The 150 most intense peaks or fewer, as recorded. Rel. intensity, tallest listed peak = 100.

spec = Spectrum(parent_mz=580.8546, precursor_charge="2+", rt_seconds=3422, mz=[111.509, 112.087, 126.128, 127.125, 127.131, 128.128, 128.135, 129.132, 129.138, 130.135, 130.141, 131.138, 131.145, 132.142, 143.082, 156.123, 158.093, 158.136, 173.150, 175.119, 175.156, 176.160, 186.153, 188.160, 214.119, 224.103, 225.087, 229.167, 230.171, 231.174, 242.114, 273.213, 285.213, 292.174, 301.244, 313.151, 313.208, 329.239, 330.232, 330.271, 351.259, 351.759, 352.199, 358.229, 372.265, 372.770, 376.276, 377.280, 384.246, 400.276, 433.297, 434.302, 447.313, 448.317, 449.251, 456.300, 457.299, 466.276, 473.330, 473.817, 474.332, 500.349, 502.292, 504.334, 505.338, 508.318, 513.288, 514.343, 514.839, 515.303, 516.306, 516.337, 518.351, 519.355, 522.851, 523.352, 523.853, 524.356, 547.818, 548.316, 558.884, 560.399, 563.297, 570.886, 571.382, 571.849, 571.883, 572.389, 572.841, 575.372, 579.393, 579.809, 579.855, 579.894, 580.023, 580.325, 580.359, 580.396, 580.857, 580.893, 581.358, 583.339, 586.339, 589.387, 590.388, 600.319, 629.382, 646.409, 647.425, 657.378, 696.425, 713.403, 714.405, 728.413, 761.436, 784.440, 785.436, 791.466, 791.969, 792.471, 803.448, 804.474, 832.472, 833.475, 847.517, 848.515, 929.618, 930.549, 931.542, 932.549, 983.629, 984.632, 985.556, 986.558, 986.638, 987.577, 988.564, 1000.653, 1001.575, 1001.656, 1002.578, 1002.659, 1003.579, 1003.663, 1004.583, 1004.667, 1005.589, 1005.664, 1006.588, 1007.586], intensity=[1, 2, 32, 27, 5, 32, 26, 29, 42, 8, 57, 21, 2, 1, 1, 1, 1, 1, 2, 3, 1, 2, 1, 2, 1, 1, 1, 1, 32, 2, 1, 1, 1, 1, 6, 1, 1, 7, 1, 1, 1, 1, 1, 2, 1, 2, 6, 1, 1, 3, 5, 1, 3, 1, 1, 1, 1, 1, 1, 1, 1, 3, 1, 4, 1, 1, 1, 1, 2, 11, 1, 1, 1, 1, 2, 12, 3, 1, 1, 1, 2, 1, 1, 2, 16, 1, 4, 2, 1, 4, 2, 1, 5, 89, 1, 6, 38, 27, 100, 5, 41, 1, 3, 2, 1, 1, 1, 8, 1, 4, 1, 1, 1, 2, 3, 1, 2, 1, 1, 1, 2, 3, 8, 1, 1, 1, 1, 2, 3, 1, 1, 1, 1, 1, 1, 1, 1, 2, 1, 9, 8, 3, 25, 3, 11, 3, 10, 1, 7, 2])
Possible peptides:
1. [+229.1629]-VADAAAGK[+229.1629] (confidence 99%)
Modifications: a TMT 6/10/11-plex tag on the N-terminus and a TMT 6/10/11-plex tag on K8
Formula: C45[13C]8H91N11[15N]2O15
Monoisotopic mass: 1159.6967 Da
Matched intensity: 58%
Bond coverage: 7 of 7
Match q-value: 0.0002
Order not shown by the fragments: none
Fragment assignments:
580.857,p^2
130.141,reporter
129.138,reporter
581.358,p^2 M+1
230.171,tag ion
126.128,reporter
128.128,reporter
129.132,reporter
127.125,reporter
128.135,reporter
131.138,reporter
515.303,b3
130.135,reporter
646.409,y5
832.472,y7
329.239,b1
301.244,a1
376.276,y1
433.297,y2
127.131,reporter
504.334,y3
657.378,b5
575.372,y4
400.276,b2
761.436,y6
586.339,b4
231.174,tag ion M+1
728.413,b6
131.145,reporter
785.436,b7
833.475,y7 M+1
516.306,b3 M+1
571.849,p-H2O^2
377.280,y1 M+1
214.119,AAA internal
505.338,y3 M+1
434.302,y2 M+1
132.142,reporter M+1
629.382,y5-NH3

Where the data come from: The origin of the sample is Synechococcus elongatus PCC 7942 = FACHB-805. The sample was digested using trypsin. Instrument = Orbitrap Fusion Lumos; fragmentation = HCD.